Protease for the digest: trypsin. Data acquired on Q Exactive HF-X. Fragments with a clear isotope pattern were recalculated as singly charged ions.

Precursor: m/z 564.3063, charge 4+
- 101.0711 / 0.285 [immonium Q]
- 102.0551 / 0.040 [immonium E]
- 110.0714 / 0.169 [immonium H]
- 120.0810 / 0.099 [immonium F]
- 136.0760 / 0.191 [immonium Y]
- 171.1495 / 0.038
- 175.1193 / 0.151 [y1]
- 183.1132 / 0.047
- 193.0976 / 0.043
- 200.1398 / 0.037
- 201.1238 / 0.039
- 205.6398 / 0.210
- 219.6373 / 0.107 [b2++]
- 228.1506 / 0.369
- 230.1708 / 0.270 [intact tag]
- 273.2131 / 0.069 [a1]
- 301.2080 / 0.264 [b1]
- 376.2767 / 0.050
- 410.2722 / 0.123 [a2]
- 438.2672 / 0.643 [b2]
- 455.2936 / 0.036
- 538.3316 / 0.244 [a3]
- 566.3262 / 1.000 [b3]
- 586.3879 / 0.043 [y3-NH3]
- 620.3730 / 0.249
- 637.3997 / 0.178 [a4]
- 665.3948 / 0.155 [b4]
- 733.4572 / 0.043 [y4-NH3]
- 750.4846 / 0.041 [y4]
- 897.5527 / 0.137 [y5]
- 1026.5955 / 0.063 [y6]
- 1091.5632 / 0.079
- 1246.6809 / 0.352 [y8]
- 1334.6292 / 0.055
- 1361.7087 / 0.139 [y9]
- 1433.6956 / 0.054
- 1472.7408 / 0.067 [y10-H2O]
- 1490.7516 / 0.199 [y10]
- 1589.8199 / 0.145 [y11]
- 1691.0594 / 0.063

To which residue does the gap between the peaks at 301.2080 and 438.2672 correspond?
The separation is 137.0592, consistent with histidine (H) at residue mass 137.0589.

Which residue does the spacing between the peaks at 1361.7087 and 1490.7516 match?
A difference of 129.0429 is observed; it matches glutamate (E), residue mass 129.0426.

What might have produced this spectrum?
[TMT6plex]-AHQVVEDGYEFFAK[TMT6plex]R
Conf.: secure

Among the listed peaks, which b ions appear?
b1, b2, b3 and b4.

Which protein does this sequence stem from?
Serine/threonine-protein phosphatase PP1-alpha catalytic subunit (PPP1CA, P62136), residues 247 to 261 (other genes whose proteins hold it: 2).